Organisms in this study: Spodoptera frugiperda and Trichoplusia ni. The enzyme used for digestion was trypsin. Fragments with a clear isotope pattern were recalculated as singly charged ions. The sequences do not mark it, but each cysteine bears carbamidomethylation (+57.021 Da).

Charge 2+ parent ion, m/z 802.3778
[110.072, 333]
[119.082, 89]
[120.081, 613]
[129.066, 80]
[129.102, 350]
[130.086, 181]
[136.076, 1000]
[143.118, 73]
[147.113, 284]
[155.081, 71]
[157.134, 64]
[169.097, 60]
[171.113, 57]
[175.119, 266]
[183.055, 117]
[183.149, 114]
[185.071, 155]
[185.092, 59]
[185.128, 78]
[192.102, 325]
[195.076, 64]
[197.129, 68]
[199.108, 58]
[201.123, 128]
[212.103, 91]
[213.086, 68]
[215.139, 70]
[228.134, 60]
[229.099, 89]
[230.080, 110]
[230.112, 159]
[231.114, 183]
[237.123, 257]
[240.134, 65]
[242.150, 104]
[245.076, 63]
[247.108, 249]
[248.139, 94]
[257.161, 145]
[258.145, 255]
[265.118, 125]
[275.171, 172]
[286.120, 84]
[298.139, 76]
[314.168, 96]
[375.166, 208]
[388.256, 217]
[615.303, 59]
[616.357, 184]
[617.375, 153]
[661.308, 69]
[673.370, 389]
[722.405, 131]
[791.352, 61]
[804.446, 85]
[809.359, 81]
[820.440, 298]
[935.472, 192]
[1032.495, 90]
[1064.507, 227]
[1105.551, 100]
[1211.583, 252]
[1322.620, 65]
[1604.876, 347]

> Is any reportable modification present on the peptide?
Modifications to report: none.

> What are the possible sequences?
YTQFEDFGPMLQK
Confidence in the match: 99%

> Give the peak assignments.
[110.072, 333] [?]
[119.082, 89] [?]
[120.081, 613] [immonium F]
[129.066, 80] [?]
[129.102, 350] [y(1)-H2O]
[130.086, 181] [y(1)-NH3]
[136.076, 1000] [immonium Y]
[143.118, 73] [?]
[147.113, 284] [y(1)]
[155.081, 71] [internal-GP]
[157.134, 64] [?]
[169.097, 60] [?]
[171.113, 57] [?]
[175.119, 266] [?]
[183.055, 117] [?]
[183.149, 114] [?]
[185.071, 155] [?]
[185.092, 59] [?]
[185.128, 78] [?]
[192.102, 325] [?]
[195.076, 64] [?]
[197.129, 68] [?]
[199.108, 58] [?]
[201.123, 128] [?]
[212.103, 91] [internal-TQ-H2O]
[213.086, 68] [?]
[215.139, 70] [?]
[228.134, 60] [?]
[229.099, 89] [internal-PM]
[230.080, 110] [?]
[230.112, 159] [internal-TQ]
[231.114, 183] [?]
[237.123, 257] [a(2)]
[240.134, 65] [?]
[242.150, 104] [internal-LQ]
[245.076, 63] [internal-ED]
[247.108, 249] [b(2)-H2O]
[248.139, 94] [?]
[257.161, 145] [y(2)-H2O]
[258.145, 255] [y(2)-NH3]
[265.118, 125] [b(2)]
[275.171, 172] [y(2)]
[286.120, 84] [internal-GPM]
[298.139, 76] [?]
[314.168, 96] [?]
[375.166, 208] [b(3)-H2O]
[388.256, 217] [y(3)]
[615.303, 59] [?]
[616.357, 184] [?]
[617.375, 153] [?]
[661.308, 69] [?]
[673.370, 389] [y(6)]
[722.405, 131] [?]
[791.352, 61] [?]
[804.446, 85] [?]
[809.359, 81] [?]
[820.440, 298] [y(7)]
[935.472, 192] [y(8)]
[1032.495, 90] [?]
[1064.507, 227] [y(9)]
[1105.551, 100] [?]
[1211.583, 252] [y(10)]
[1322.620, 65] [y(11)-NH3]
[1604.876, 347] [?]